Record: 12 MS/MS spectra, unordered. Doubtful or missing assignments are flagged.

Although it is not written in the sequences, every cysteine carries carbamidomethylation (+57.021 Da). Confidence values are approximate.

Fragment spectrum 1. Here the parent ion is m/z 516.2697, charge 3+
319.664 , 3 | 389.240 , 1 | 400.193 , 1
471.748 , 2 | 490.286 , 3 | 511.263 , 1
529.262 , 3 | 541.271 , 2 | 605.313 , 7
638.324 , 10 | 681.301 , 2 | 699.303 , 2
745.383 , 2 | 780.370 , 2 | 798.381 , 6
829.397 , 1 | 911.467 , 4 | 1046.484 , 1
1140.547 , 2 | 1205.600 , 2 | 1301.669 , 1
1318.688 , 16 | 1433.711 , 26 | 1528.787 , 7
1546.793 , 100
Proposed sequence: LDLRDDK[hydroxyisobutyryl]DTIEK, probability 0.85; alternatively something else, probability 0.15
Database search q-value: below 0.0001
Precursor neutral mass: 1545.787 Da
Assigned peaks:
319.664 , 3 unassigned | 389.240 , 1 y3 | 400.193 , 1 unassigned
471.748 , 2 b7++ | 490.286 , 3 y4 | 511.263 , 1 unassigned
529.262 , 3 b8++ | 541.271 , 2 unassigned | 605.313 , 7 y5
638.324 , 10 unassigned | 681.301 , 2 unassigned | 699.303 , 2 unassigned
745.383 , 2 unassigned | 780.370 , 2 unassigned | 798.381 , 6 unassigned
829.397 , 1 unassigned | 911.467 , 4 unassigned | 1046.484 , 1 unassigned
1140.547 , 2 b9-H2O | 1205.600 , 2 y9 | 1301.669 , 1 y10-NH3
1318.688 , 16 y10 | 1433.711 , 26 y11 | 1528.787 , 7 unassigned
1546.793 , 100 prec

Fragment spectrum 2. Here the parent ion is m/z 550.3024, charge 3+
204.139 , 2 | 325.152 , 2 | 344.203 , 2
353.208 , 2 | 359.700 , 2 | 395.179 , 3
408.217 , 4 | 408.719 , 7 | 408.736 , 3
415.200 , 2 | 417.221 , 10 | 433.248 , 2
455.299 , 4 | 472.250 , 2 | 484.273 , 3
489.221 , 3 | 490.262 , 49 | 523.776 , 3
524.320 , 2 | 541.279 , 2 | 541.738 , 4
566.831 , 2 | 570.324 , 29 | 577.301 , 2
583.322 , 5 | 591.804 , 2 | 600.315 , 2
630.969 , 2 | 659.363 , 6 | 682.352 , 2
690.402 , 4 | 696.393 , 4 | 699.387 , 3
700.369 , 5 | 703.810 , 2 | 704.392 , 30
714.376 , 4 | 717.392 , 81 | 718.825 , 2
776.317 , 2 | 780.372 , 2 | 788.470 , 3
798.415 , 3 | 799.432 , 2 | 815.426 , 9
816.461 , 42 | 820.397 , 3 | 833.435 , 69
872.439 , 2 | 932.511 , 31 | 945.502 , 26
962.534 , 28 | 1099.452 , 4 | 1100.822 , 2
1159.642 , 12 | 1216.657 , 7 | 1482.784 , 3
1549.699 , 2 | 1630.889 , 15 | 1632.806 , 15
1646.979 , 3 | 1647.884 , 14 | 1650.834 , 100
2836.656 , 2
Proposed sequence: KVINDFVEK[hydroxyisobutyryl]GTQGK, probability 0.90
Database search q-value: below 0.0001
Precursor neutral mass: 1647.885 Da
Assigned peaks:
204.139 , 2 unassigned | 325.152 , 2 unassigned | 344.203 , 2 unassigned
353.208 , 2 unassigned | 359.700 , 2 unassigned | 395.179 , 3 unassigned
408.217 , 4 y7-H2O++ | 408.719 , 7 unassigned | 408.736 , 3 b7++
415.200 , 2 unassigned | 417.221 , 10 y7++ | 433.248 , 2 unassigned
455.299 , 4 b4 | 472.250 , 2 y5-H2O | 484.273 , 3 unassigned
489.221 , 3 unassigned | 490.262 , 49 y5 | 523.776 , 3 unassigned
524.320 , 2 unassigned | 541.279 , 2 unassigned | 541.738 , 4 unassigned
566.831 , 2 unassigned | 570.324 , 29 b5 | 577.301 , 2 unassigned
583.322 , 5 unassigned | 591.804 , 2 unassigned | 600.315 , 2 b10-NH3++
630.969 , 2 unassigned | 659.363 , 6 b11++ | 682.352 , 2 unassigned
690.402 , 4 unassigned | 696.393 , 4 unassigned | 699.387 , 3 b6-H2O
700.369 , 5 b6-NH3 | 703.810 , 2 unassigned | 704.392 , 30 y6
714.376 , 4 b12-H2O++ | 717.392 , 81 b6 | 718.825 , 2 unassigned
776.317 , 2 unassigned | 780.372 , 2 unassigned | 788.470 , 3 a7
798.415 , 3 unassigned | 799.432 , 2 b7-NH3 | 815.426 , 9 y7-H2O
816.461 , 42 b7 | 820.397 , 3 unassigned | 833.435 , 69 y7
872.439 , 2 unassigned | 932.511 , 31 y8 | 945.502 , 26 b8
962.534 , 28 unassigned | 1099.452 , 4 unassigned | 1100.822 , 2 unassigned
1159.642 , 12 b9 | 1216.657 , 7 b10 | 1482.784 , 3 unassigned
1549.699 , 2 unassigned | 1630.889 , 15 unassigned | 1632.806 , 15 unassigned
1646.979 , 3 unassigned | 1647.884 , 14 unassigned | 1650.834 , 100 unassigned
2836.656 , 2 unassigned

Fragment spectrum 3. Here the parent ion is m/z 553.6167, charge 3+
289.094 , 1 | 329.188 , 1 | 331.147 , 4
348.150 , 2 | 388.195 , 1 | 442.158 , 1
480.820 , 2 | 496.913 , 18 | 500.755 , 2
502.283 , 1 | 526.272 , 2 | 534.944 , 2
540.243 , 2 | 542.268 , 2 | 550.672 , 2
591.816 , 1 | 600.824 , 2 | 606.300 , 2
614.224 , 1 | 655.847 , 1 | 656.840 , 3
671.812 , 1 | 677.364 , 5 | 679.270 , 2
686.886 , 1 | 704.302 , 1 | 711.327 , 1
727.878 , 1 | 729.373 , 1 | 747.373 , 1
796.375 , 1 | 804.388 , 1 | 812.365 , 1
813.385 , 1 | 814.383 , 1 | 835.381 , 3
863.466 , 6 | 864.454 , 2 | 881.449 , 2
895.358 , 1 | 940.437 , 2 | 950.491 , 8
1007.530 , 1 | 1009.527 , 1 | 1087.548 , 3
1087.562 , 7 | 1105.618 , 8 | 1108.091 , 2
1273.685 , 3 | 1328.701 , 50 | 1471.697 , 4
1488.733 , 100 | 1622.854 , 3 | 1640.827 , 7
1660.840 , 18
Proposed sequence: GLCGAIHSSVAK[Lactyl]QMK, probability 0.70; alternatively something else, probability 0.30
Precursor neutral mass: 1657.828 Da
Assigned peaks:
289.094 , 1 unassigned | 329.188 , 1 unassigned | 331.147 , 4 b3
348.150 , 2 unassigned | 388.195 , 1 unassigned | 442.158 , 1 unassigned
480.820 , 2 unassigned | 496.913 , 18 y13+++ | 500.755 , 2 unassigned
502.283 , 1 unassigned | 526.272 , 2 unassigned | 534.944 , 2 unassigned
540.243 , 2 unassigned | 542.268 , 2 unassigned | 550.672 , 2 unassigned
591.816 , 1 y10-H2O++ | 600.824 , 2 y10++ | 606.300 , 2 unassigned
614.224 , 1 unassigned | 655.847 , 1 y12-H2O++ | 656.840 , 3 unassigned
671.812 , 1 unassigned | 677.364 , 5 y5 | 679.270 , 2 unassigned
686.886 , 1 unassigned | 704.302 , 1 unassigned | 711.327 , 1 unassigned
727.878 , 1 unassigned | 729.373 , 1 unassigned | 747.373 , 1 unassigned
796.375 , 1 b8 | 804.388 , 1 unassigned | 812.365 , 1 unassigned
813.385 , 1 unassigned | 814.383 , 1 unassigned | 835.381 , 3 unassigned
863.466 , 6 y7 | 864.454 , 2 unassigned | 881.449 , 2 unassigned
895.358 , 1 unassigned | 940.437 , 2 unassigned | 950.491 , 8 y8
1007.530 , 1 unassigned | 1009.527 , 1 unassigned | 1087.548 , 3 unassigned
1087.562 , 7 y9 | 1105.618 , 8 unassigned | 1108.091 , 2 unassigned
1273.685 , 3 unassigned | 1328.701 , 50 y12 | 1471.697 , 4 y13-NH3
1488.733 , 100 y13 | 1622.854 , 3 unassigned | 1640.827 , 7 unassigned
1660.840 , 18 unassigned

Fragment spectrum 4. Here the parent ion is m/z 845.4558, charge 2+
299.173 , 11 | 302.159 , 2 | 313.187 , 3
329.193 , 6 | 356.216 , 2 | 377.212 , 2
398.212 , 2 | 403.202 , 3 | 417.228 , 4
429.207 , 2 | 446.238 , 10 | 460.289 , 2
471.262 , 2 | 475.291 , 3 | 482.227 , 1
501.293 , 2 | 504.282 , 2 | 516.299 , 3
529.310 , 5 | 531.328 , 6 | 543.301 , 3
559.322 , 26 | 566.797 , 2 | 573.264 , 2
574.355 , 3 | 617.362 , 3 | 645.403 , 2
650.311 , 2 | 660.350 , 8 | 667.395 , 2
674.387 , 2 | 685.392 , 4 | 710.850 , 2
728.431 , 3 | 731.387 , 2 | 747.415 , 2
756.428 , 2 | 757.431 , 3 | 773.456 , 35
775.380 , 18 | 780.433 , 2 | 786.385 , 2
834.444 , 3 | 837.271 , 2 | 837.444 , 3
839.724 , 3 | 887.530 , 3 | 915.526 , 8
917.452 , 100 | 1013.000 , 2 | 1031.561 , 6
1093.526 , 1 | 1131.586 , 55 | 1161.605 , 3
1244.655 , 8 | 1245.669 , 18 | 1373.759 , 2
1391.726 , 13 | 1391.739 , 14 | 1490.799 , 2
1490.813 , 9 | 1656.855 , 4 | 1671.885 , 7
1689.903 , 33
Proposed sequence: AQVFLK[hydroxyisobutyryl]AADMLSGPR, probability 0.90
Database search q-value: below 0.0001
Precursor neutral mass: 1688.897 Da
Assigned peaks:
299.173 , 11 b3 | 302.159 , 2 unassigned | 313.187 , 3 unassigned
329.193 , 6 y3 | 356.216 , 2 unassigned | 377.212 , 2 unassigned
398.212 , 2 y4-H2O | 403.202 , 3 unassigned | 417.228 , 4 unassigned
429.207 , 2 b4-NH3 | 446.238 , 10 b4 | 460.289 , 2 unassigned
471.262 , 2 unassigned | 475.291 , 3 internal FLK[hydroxyisobutyryl] | 482.227 , 1 unassigned
501.293 , 2 unassigned | 504.282 , 2 unassigned | 516.299 , 3 unassigned
529.310 , 5 y5 | 531.328 , 6 a5 | 543.301 , 3 unassigned
559.322 , 26 b5 | 566.797 , 2 unassigned | 573.264 , 2 unassigned
574.355 , 3 unassigned | 617.362 , 3 unassigned | 645.403 , 2 unassigned
650.311 , 2 unassigned | 660.350 , 8 y6 | 667.395 , 2 unassigned
674.387 , 2 unassigned | 685.392 , 4 unassigned | 710.850 , 2 unassigned
728.431 , 3 unassigned | 731.387 , 2 unassigned | 747.415 , 2 unassigned
756.428 , 2 b6-NH3 | 757.431 , 3 unassigned | 773.456 , 35 b6
775.380 , 18 y7 | 780.433 , 2 unassigned | 786.385 , 2 unassigned
834.444 , 3 unassigned | 837.271 , 2 unassigned | 837.444 , 3 unassigned
839.724 , 3 unassigned | 887.530 , 3 a8 | 915.526 , 8 b8
917.452 , 100 y9 | 1013.000 , 2 unassigned | 1031.561 , 6 unassigned
1093.526 , 1 unassigned | 1131.586 , 55 y10 | 1161.605 , 3 b10
1244.655 , 8 y11 | 1245.669 , 18 unassigned | 1373.759 , 2 unassigned
1391.726 , 13 unassigned | 1391.739 , 14 y12 | 1490.799 , 2 y13
1490.813 , 9 unassigned | 1656.855 , 4 unassigned | 1671.885 , 7 unassigned
1689.903 , 33 prec

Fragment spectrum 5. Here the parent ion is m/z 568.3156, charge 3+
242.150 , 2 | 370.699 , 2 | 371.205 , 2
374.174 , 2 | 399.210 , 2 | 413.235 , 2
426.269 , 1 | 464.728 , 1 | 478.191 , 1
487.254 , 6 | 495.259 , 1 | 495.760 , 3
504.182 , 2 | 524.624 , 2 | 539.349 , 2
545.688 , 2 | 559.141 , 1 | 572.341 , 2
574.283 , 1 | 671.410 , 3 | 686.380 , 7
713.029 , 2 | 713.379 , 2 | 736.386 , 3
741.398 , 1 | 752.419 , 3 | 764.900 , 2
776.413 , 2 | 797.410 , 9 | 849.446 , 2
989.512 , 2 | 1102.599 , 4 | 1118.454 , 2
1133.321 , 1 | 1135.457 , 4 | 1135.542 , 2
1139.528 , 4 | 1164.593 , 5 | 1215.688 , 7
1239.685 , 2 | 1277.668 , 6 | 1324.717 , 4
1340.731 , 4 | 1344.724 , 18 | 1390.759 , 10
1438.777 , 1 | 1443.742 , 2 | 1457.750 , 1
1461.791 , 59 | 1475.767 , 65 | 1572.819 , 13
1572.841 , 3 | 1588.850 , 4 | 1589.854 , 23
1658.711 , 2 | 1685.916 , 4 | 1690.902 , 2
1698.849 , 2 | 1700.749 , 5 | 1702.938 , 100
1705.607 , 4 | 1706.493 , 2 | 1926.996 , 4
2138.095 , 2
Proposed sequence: IQALLDK[Lactyl]YNAEKPK, probability 0.75; alternatively something else, probability 0.25
Precursor neutral mass: 1701.925 Da
Assigned peaks:
242.150 , 2 b2 | 370.699 , 2 unassigned | 371.205 , 2 unassigned
374.174 , 2 unassigned | 399.210 , 2 unassigned | 413.235 , 2 unassigned
426.269 , 1 b4 | 464.728 , 1 unassigned | 478.191 , 1 internal YNAE
487.254 , 6 unassigned | 495.259 , 1 unassigned | 495.760 , 3 unassigned
504.182 , 2 unassigned | 524.624 , 2 unassigned | 539.349 , 2 b5
545.688 , 2 unassigned | 559.141 , 1 unassigned | 572.341 , 2 y5
574.283 , 1 y9-NH3++ | 671.410 , 3 unassigned | 686.380 , 7 y6
713.029 , 2 unassigned | 713.379 , 2 unassigned | 736.386 , 3 unassigned
741.398 , 1 unassigned | 752.419 , 3 unassigned | 764.900 , 2 unassigned
776.413 , 2 unassigned | 797.410 , 9 unassigned | 849.446 , 2 y7
989.512 , 2 unassigned | 1102.599 , 4 unassigned | 1118.454 , 2 unassigned
1133.321 , 1 unassigned | 1135.457 , 4 unassigned | 1135.542 , 2 unassigned
1139.528 , 4 unassigned | 1164.593 , 5 y9 | 1215.688 , 7 unassigned
1239.685 , 2 unassigned | 1277.668 , 6 y10 | 1324.717 , 4 unassigned
1340.731 , 4 unassigned | 1344.724 , 18 unassigned | 1390.759 , 10 y11
1438.777 , 1 unassigned | 1443.742 , 2 unassigned | 1457.750 , 1 unassigned
1461.791 , 59 y12 | 1475.767 , 65 unassigned | 1572.819 , 13 y13-NH3
1572.841 , 3 unassigned | 1588.850 , 4 unassigned | 1589.854 , 23 y13
1658.711 , 2 unassigned | 1685.916 , 4 unassigned | 1690.902 , 2 unassigned
1698.849 , 2 unassigned | 1700.749 , 5 unassigned | 1702.938 , 100 prec
1705.607 , 4 unassigned | 1706.493 , 2 unassigned | 1926.996 , 4 unassigned
2138.095 , 2 unassigned

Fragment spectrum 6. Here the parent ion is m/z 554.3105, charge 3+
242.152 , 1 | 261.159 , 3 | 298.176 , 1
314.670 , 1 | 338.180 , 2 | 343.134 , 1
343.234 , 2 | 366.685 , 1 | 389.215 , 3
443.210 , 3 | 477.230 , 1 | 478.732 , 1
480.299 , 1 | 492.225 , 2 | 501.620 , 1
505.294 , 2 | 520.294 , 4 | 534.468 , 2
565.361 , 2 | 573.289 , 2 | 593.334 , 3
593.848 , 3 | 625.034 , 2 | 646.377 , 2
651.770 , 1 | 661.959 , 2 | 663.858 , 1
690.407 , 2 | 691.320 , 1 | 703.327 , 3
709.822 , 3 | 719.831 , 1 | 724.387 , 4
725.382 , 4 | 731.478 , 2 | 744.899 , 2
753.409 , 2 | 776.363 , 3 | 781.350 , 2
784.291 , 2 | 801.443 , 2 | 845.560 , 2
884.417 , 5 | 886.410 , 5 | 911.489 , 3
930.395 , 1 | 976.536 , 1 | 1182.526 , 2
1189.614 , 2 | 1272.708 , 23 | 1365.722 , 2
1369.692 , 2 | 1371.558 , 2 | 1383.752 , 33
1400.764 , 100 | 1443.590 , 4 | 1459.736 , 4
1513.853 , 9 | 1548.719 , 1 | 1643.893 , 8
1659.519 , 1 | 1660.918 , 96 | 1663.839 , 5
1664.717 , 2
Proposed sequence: FIQSPEDLEKLK[hydroxyisobutyryl]K, probability 0.70; alternatively FIQSPEDLEKLKK[hydroxyisobutyryl], probability 0.10; alternatively FIQSPEDLEK[hydroxyisobutyryl]LKK, probability 0.10
Precursor neutral mass: 1659.910 Da
Assigned peaks (top candidate):
242.152 , 1 internal IQ | 261.159 , 3 b2 | 298.176 , 1 unassigned
314.670 , 1 unassigned | 338.180 , 2 unassigned | 343.134 , 1 unassigned
343.234 , 2 y2-H2O | 366.685 , 1 unassigned | 389.215 , 3 b3
443.210 , 3 unassigned | 477.230 , 1 unassigned | 478.732 , 1 unassigned
480.299 , 1 y7++ | 492.225 , 2 unassigned | 501.620 , 1 unassigned
505.294 , 2 unassigned | 520.294 , 4 unassigned | 534.468 , 2 unassigned
565.361 , 2 unassigned | 573.289 , 2 unassigned | 593.334 , 3 y9++
593.848 , 3 unassigned | 625.034 , 2 unassigned | 646.377 , 2 unassigned
651.770 , 1 unassigned | 661.959 , 2 unassigned | 663.858 , 1 unassigned
690.407 , 2 unassigned | 691.320 , 1 unassigned | 703.327 , 3 unassigned
709.822 , 3 unassigned | 719.831 , 1 unassigned | 724.387 , 4 unassigned
725.382 , 4 unassigned | 731.478 , 2 y5 | 744.899 , 2 unassigned
753.409 , 2 unassigned | 776.363 , 3 unassigned | 781.350 , 2 unassigned
784.291 , 2 unassigned | 801.443 , 2 unassigned | 845.560 , 2 unassigned
884.417 , 5 unassigned | 886.410 , 5 unassigned | 911.489 , 3 unassigned
930.395 , 1 unassigned | 976.536 , 1 unassigned | 1182.526 , 2 unassigned
1189.614 , 2 unassigned | 1272.708 , 23 y10 | 1365.722 , 2 unassigned
1369.692 , 2 unassigned | 1371.558 , 2 unassigned | 1383.752 , 33 y11-NH3
1400.764 , 100 y11 | 1443.590 , 4 unassigned | 1459.736 , 4 unassigned
1513.853 , 9 y12 | 1548.719 , 1 unassigned | 1643.893 , 8 unassigned
1659.519 , 1 unassigned | 1660.918 , 96 prec | 1663.839 , 5 unassigned
1664.717 , 2 unassigned

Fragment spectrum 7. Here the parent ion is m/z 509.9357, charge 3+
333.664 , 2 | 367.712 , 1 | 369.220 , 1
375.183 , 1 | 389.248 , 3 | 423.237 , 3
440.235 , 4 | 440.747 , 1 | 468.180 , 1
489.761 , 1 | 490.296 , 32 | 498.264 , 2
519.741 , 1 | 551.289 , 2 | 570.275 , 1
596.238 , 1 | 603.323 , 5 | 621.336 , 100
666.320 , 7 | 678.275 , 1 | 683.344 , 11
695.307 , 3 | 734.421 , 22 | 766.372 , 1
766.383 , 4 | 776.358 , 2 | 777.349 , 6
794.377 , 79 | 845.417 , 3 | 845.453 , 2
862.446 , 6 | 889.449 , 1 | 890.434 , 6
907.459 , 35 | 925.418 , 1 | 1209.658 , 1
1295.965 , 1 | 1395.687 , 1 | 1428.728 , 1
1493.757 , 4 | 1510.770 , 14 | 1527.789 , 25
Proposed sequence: VVHSQDQIMTK[hydroxyisobutyryl]R, probability 0.90
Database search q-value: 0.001
Precursor neutral mass: 1526.785 Da
Termini: one end was not made by the enzyme
Assigned peaks:
333.664 , 2 b6++ | 367.712 , 1 y5++ | 369.220 , 1 unassigned
375.183 , 1 unassigned | 389.248 , 3 y2 | 423.237 , 3 b4
440.235 , 4 unassigned | 440.747 , 1 unassigned | 468.180 , 1 internal HSQD
489.761 , 1 unassigned | 490.296 , 32 y3 | 498.264 , 2 unassigned
519.741 , 1 unassigned | 551.289 , 2 b5 | 570.275 , 1 b10++
596.238 , 1 unassigned | 603.323 , 5 y4-H2O | 621.336 , 100 y4
666.320 , 7 b6 | 678.275 , 1 unassigned | 683.344 , 11 unassigned
695.307 , 3 unassigned | 734.421 , 22 y5 | 766.372 , 1 unassigned
766.383 , 4 a7 | 776.358 , 2 b7-H2O | 777.349 , 6 b7-NH3
794.377 , 79 b7 | 845.417 , 3 unassigned | 845.453 , 2 y6-NH3
862.446 , 6 unassigned | 889.449 , 1 b8-H2O | 890.434 , 6 b8-NH3
907.459 , 35 b8 | 925.418 , 1 unassigned | 1209.658 , 1 unassigned
1295.965 , 1 unassigned | 1395.687 , 1 unassigned | 1428.728 , 1 y11
1493.757 , 4 unassigned | 1510.770 , 14 unassigned | 1527.789 , 25 prec

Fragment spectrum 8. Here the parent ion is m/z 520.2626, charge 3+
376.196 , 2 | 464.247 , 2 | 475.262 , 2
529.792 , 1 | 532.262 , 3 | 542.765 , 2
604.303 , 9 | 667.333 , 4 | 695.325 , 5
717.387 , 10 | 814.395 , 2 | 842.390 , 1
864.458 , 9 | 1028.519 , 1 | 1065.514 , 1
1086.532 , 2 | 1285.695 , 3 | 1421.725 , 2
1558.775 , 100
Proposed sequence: HGK[Lactyl]HYFIEVNSR, probability 0.70; alternatively something else, probability 0.30
Precursor neutral mass: 1557.766 Da
Assigned peaks:
376.196 , 2 y3 | 464.247 , 2 unassigned | 475.262 , 2 y4
529.792 , 1 unassigned | 532.262 , 3 b4 | 542.765 , 2 b8++
604.303 , 9 y5 | 667.333 , 4 a5 | 695.325 , 5 b5
717.387 , 10 y6 | 814.395 , 2 a6 | 842.390 , 1 b6
864.458 , 9 y7 | 1028.519 , 1 unassigned | 1065.514 , 1 unassigned
1086.532 , 2 unassigned | 1285.695 , 3 unassigned | 1421.725 , 2 y11
1558.775 , 100 prec

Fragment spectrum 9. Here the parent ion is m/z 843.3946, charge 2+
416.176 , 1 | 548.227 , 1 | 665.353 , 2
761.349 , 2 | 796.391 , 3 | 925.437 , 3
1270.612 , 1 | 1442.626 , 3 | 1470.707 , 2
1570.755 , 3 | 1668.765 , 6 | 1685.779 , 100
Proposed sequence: DTQAMK[hydroxyisobutyryl]EMHFHPK, probability 0.40; alternatively something else, probability 0.60
Precursor neutral mass: 1684.775 Da
Assigned peaks:
416.176 , 1 b4 | 548.227 , 1 unassigned | 665.353 , 2 y5
761.349 , 2 b6 | 796.391 , 3 y6 | 925.437 , 3 y7
1270.612 , 1 y9 | 1442.626 , 3 b11 | 1470.707 , 2 unassigned
1570.755 , 3 y12 | 1668.765 , 6 unassigned | 1685.779 , 100 prec

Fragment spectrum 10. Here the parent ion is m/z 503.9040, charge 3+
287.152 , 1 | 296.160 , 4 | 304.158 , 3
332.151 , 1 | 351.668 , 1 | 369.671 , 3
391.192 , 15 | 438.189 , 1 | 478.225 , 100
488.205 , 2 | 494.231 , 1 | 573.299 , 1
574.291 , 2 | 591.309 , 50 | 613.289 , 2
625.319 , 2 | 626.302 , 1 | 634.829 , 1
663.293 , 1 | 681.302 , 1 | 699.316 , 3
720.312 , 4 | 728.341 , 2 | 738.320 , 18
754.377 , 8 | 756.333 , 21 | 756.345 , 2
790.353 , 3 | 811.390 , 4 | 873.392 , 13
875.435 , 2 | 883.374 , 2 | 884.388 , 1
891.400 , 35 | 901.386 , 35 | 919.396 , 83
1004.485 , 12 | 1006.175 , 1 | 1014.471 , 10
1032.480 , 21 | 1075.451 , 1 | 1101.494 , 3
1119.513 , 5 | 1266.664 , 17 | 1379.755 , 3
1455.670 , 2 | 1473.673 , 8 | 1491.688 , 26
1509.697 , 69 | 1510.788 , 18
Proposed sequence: EMHK[hydroxyisobutyryl]SGYLSSER, probability 0.90
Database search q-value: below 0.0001
Precursor neutral mass: 1508.690 Da
Assigned peaks:
287.152 , 1 y5-H2O++ | 296.160 , 4 y5++ | 304.158 , 3 y2
332.151 , 1 unassigned | 351.668 , 1 unassigned | 369.671 , 3 unassigned
391.192 , 15 y3 | 438.189 , 1 unassigned | 478.225 , 100 y4
488.205 , 2 unassigned | 494.231 , 1 unassigned | 573.299 , 1 y5-H2O
574.291 , 2 unassigned | 591.309 , 50 y5 | 613.289 , 2 unassigned
625.319 , 2 y10++ | 626.302 , 1 unassigned | 634.829 , 1 unassigned
663.293 , 1 unassigned | 681.302 , 1 b5-H2O | 699.316 , 3 b5
720.312 , 4 unassigned | 728.341 , 2 a6 | 738.320 , 18 b6-H2O
754.377 , 8 y6 | 756.333 , 21 b6 | 756.345 , 2 unassigned
790.353 , 3 unassigned | 811.390 , 4 y7 | 873.392 , 13 unassigned
875.435 , 2 unassigned | 883.374 , 2 unassigned | 884.388 , 1 unassigned
891.400 , 35 a7 | 901.386 , 35 b7-H2O | 919.396 , 83 b7
1004.485 , 12 a8 | 1006.175 , 1 unassigned | 1014.471 , 10 b8-H2O
1032.480 , 21 b8 | 1075.451 , 1 unassigned | 1101.494 , 3 b9-H2O
1119.513 , 5 b9 | 1266.664 , 17 unassigned | 1379.755 , 3 unassigned
1455.670 , 2 unassigned | 1473.673 , 8 unassigned | 1491.688 , 26 unassigned
1509.697 , 69 prec | 1510.788 , 18 unassigned

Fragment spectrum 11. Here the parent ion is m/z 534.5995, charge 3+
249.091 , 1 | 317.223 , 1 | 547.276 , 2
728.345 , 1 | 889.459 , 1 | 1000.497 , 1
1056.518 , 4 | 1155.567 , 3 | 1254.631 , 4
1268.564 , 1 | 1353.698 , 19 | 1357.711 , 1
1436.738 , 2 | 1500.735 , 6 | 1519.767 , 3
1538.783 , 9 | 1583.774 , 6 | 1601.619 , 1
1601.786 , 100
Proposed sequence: TM[Oxidation]VVHEK[hydroxyisobutyryl]QDDLGK, probability 0.85; alternatively something else, probability 0.15
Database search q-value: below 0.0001
Precursor neutral mass: 1600.777 Da
Assigned peaks:
249.091 , 1 b2 | 317.223 , 1 y3 | 547.276 , 2 y5
728.345 , 1 b12++ | 889.459 , 1 y7 | 1000.497 , 1 y8-H2O
1056.518 , 4 unassigned | 1155.567 , 3 y9 | 1254.631 , 4 y10
1268.564 , 1 b10-NH3 | 1353.698 , 19 y11 | 1357.711 , 1 unassigned
1436.738 , 2 y12-CH4SO | 1500.735 , 6 y12 | 1519.767 , 3 unassigned
1538.783 , 9 unassigned | 1583.774 , 6 unassigned | 1601.619 , 1 unassigned
1601.786 , 100 prec

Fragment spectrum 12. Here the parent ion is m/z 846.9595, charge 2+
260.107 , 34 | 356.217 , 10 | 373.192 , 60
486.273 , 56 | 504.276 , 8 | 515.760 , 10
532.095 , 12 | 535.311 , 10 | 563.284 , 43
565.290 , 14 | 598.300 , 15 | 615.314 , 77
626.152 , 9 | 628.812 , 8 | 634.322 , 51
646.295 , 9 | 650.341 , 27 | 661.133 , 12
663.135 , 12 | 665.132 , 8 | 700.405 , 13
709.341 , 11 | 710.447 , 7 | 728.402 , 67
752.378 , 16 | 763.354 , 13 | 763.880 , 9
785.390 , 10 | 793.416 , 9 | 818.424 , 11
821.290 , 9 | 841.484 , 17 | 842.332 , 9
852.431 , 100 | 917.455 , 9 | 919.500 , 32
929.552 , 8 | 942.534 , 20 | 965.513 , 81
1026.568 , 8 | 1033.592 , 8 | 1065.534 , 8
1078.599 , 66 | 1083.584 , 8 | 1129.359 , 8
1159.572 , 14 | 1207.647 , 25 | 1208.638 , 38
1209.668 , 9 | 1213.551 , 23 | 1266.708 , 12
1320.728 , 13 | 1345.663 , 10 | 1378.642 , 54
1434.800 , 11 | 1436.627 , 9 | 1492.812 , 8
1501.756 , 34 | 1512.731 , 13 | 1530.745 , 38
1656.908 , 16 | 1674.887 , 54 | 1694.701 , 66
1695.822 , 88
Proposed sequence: MQLLEIITTDK[Lactyl]TSK, probability 0.75; alternatively something else, probability 0.25
Precursor neutral mass: 1691.904 Da
Assigned peaks:
260.107 , 34 b2 | 356.217 , 10 internal LLE | 373.192 , 60 b3
486.273 , 56 b4 | 504.276 , 8 unassigned | 515.760 , 10 unassigned
532.095 , 12 unassigned | 535.311 , 10 y4 | 563.284 , 43 unassigned
565.290 , 14 unassigned | 598.300 , 15 b5-NH3 | 615.314 , 77 b5
626.152 , 9 unassigned | 628.812 , 8 unassigned | 634.322 , 51 unassigned
646.295 , 9 unassigned | 650.341 , 27 y5 | 661.133 , 12 unassigned
663.135 , 12 unassigned | 665.132 , 8 unassigned | 700.405 , 13 a6
709.341 , 11 unassigned | 710.447 , 7 unassigned | 728.402 , 67 b6
752.378 , 16 unassigned | 763.354 , 13 unassigned | 763.880 , 9 unassigned
785.390 , 10 unassigned | 793.416 , 9 unassigned | 818.424 , 11 unassigned
821.290 , 9 unassigned | 841.484 , 17 b7 | 842.332 , 9 unassigned
852.431 , 100 y7 | 917.455 , 9 unassigned | 919.500 , 32 unassigned
929.552 , 8 unassigned | 942.534 , 20 b8 | 965.513 , 81 y8
1026.568 , 8 b9-NH3 | 1033.592 , 8 unassigned | 1065.534 , 8 unassigned
1078.599 , 66 y9 | 1083.584 , 8 unassigned | 1129.359 , 8 unassigned
1159.572 , 14 unassigned | 1207.647 , 25 y10 | 1208.638 , 38 unassigned
1209.668 , 9 unassigned | 1213.551 , 23 unassigned | 1266.708 , 12 unassigned
1320.728 , 13 y11 | 1345.663 , 10 unassigned | 1378.642 , 54 unassigned
1434.800 , 11 unassigned | 1436.627 , 9 unassigned | 1492.812 , 8 unassigned
1501.756 , 34 unassigned | 1512.731 , 13 unassigned | 1530.745 , 38 unassigned
1656.908 , 16 unassigned | 1674.887 , 54 unassigned | 1694.701 , 66 unassigned
1695.822 , 88 unassigned

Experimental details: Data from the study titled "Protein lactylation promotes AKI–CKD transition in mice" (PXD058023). Sample from Mus musculus. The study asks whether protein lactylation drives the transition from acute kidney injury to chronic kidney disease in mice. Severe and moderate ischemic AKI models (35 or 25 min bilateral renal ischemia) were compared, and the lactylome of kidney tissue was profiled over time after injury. Kidney tissue ground in liquid nitrogen and lysed in 8 M urea with deacetylase inhibitors (NAM, TSA). Proteins reduced with DTT, alkylated with iodoacetamide and digested with trypsin. Lactyl-lysine peptides enriched, analysed by LC-MS/MS on a timsTOF Pro. The enzyme used for digestion was trypsin. Instrument = timsTOF Pro. Note that fragments of known charge are reported as if singly charged.